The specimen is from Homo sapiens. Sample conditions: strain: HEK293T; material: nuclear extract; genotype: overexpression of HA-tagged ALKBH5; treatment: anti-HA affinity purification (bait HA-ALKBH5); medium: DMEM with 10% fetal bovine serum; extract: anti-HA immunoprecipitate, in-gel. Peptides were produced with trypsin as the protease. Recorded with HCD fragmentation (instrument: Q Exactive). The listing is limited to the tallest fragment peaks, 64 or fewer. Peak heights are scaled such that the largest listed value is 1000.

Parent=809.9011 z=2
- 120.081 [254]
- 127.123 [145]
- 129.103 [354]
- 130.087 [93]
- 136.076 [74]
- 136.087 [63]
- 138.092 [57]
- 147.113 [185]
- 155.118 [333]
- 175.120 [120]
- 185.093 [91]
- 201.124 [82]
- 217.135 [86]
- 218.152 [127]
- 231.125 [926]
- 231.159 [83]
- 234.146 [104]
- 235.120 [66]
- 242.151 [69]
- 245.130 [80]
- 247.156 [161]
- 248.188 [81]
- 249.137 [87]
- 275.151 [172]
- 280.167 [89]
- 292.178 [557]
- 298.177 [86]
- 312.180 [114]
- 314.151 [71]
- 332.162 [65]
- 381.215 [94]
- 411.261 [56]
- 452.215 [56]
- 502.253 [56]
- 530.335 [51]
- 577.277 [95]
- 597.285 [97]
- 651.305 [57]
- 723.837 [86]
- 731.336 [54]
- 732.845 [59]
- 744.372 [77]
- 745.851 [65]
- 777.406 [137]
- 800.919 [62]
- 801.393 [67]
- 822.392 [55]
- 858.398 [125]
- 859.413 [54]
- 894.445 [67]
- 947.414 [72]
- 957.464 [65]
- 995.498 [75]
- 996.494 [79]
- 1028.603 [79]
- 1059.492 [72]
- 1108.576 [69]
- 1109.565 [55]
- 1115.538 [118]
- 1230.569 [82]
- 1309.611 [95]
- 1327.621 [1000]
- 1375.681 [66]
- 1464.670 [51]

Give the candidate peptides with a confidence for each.
(+26)-KHPDASVNFSEFSK [high, 90%]

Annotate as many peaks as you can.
{"y1": 147.113, "y2": 234.146, "y3": 381.215, "y5": 597.285, "y7": 858.398, "y8": 957.464, "y10": 1115.538, "y11": 1230.569, "y12": 1327.621, "y13": 1464.670, "y13++": 732.845, "b1": 155.118, "b2": 292.178, "y1-H2O": 129.103, "y1-NH3": 130.087, "y12-H2O": 1309.611, "y13-H2O++": 723.837, "b2-NH3": 275.151, "b7-NH3": 744.372, "a1": 127.123, "precursor-NH3++": 801.393, "int. HP": 235.120, "F immonium": 120.081}